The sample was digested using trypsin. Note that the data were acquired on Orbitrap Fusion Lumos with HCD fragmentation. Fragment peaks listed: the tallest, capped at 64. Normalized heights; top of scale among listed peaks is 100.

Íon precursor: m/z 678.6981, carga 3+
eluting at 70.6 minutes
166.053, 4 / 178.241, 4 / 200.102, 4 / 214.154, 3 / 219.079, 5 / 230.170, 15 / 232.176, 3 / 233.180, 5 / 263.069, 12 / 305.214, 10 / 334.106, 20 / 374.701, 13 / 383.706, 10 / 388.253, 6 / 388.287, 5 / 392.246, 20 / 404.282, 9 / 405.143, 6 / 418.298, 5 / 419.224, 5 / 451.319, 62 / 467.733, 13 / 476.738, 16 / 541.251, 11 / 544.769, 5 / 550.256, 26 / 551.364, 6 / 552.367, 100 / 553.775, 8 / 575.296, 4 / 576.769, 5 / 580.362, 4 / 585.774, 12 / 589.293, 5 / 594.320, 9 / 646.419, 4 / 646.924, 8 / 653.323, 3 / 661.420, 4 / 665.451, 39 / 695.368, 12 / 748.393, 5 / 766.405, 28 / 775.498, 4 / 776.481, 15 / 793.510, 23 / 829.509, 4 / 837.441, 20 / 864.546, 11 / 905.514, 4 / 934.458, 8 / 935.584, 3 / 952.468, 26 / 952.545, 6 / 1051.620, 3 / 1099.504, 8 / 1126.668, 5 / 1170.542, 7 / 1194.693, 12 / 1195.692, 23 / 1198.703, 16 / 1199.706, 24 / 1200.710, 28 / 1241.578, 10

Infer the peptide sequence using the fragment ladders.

Neutral precursor mass: 2033.072 Da, from m/z 678.6981 at charge 3+.

y ladder as read from the C-terminus, with water plus a proton (19.018) as the base:
y1 451.319: +432.301 = K(+304.21)
y2 552.367: +101.048 = T
y3 665.451: +113.084 = L/I
y4 793.510: +128.059 = Q
y5 864.546: +71.036 = A
y6 935.584: +71.038 = A
The last y ion falls 1098.50 short of MH+, which corresponds to a stretch that the mass alone does not identify

b ladder from the N-terminus, baseline proton = 1.007:
b1 392.246: +391.239 = S with the terminal +304.21
b? 594.320: +202.074 = maybe A + M, or D + S; order not shown
b? 695.368: +101.048 = T
b? 766.405: +71.037 = A
b? 837.441: +71.036 = A
b? 952.468: +115.027 = D
b? 1099.504: +147.036 = M(+15.99)
b? 1170.542: +71.038 = A
b? 1241.578: +71.036 = A

Together the steps give [+304.2071]-S(202.074 Da)TAADM[+15.9949]AAQLTK[+304.2071], with each open stretch written as its mass. Any L could be I.

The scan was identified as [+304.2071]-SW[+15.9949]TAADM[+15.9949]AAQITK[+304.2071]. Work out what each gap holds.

202.074 = W[+15.9949] (calculated 202.074)
Total: 2033.075 Da calculated, 2033.072 Da from the precursor.

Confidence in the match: 90%
Annotated peaks: 200.102 (AQ internal) | 219.079 (M[+15.9949]A internal) | 263.069 (DM[+15.9949] internal) | 305.214 (intact tag) | 334.106 (ADM[+15.9949] internal) | 388.253 (y4-H2O^2) | 392.246 (b1) | 405.143 (AADM[+15.9949] internal) | 451.319 (y1) | 552.367 (y2) | 594.320 (b2) | 665.451 (y3) | 695.368 (b3) | 748.393 (b4-H2O) | 766.405 (b4) | 775.498 (y4-H2O) | 776.481 (y4-NH3) | 793.510 (y4) | 837.441 (b5) | 864.546 (y5) | 934.458 (b6-H2O) | 935.584 (y6) | 952.468 (b6) | 1099.504 (b7) | 1170.542 (b8) | 1241.578 (b9)